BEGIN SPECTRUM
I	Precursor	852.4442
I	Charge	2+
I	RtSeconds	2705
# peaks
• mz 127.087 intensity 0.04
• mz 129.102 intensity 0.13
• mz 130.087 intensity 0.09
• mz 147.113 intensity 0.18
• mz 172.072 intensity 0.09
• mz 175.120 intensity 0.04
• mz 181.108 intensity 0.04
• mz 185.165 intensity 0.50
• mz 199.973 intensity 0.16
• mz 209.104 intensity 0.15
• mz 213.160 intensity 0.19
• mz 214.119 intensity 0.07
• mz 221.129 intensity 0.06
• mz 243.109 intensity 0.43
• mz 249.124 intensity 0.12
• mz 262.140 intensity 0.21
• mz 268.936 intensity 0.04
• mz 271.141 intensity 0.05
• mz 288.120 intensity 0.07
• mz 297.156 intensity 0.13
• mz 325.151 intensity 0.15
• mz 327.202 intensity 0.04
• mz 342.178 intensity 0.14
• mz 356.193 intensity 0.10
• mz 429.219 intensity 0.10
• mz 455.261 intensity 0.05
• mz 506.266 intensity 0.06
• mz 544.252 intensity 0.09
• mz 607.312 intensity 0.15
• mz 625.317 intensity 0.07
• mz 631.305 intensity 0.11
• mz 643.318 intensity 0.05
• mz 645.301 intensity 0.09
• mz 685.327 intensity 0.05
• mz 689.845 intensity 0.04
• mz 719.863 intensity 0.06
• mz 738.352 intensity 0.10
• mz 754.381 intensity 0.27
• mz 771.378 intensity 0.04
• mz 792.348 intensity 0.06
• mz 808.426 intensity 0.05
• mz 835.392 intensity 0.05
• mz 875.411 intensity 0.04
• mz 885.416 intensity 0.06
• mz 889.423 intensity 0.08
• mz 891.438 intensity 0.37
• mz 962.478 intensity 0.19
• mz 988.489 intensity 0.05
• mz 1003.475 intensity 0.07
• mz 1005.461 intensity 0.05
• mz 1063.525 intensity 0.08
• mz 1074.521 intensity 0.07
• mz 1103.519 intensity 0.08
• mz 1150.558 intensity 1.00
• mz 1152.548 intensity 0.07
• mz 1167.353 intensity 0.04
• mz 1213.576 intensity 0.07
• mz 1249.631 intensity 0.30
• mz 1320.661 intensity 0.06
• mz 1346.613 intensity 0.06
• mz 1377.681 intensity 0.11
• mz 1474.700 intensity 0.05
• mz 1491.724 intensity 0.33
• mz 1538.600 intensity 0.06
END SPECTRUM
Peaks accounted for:
129.102 → y1-H2O
130.087 → y1-NH3
147.113 → y1
172.072 → int(NG)
181.108 → int(AH-CO)
185.165 → a2
209.104 → int(AH)
213.160 → b2
214.119 → int(VN)
221.129 → int(FT-CO)
243.109 → int(NGA)
249.124 → int(FT)
262.140 → y2
271.141 → int(VNG)
327.202 → b3
342.178 → int(VNGA)
455.261 → b5
506.266 → y4
607.312 → y5
625.317 → y11^2
754.381 → y6
891.438 → y7
962.478 → y8
1063.525 → y9
1150.558 → y10
1249.631 → y11
1320.661 → y12
1377.681 → y13
1474.700 → y14-NH3
1491.724 → y14
Possible peptides:
- IVNGAVSTAHFTMLDK [confident]
Modified residues: none
Calculated monoisotopic mass: 1702.8712 Da
Explained intensity: 70%
Bonds covered: 13 of 15
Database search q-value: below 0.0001
Observed mass: 1702.874 Da
Residues whose order the peaks leave open: I1-V2, M13-L14

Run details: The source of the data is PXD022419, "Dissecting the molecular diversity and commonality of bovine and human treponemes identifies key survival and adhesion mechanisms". Recorded for this sample: organism: Treponema phagedenis; material: cell pellet. Digested with trypsin. Analysis was carried out on Q Exactive.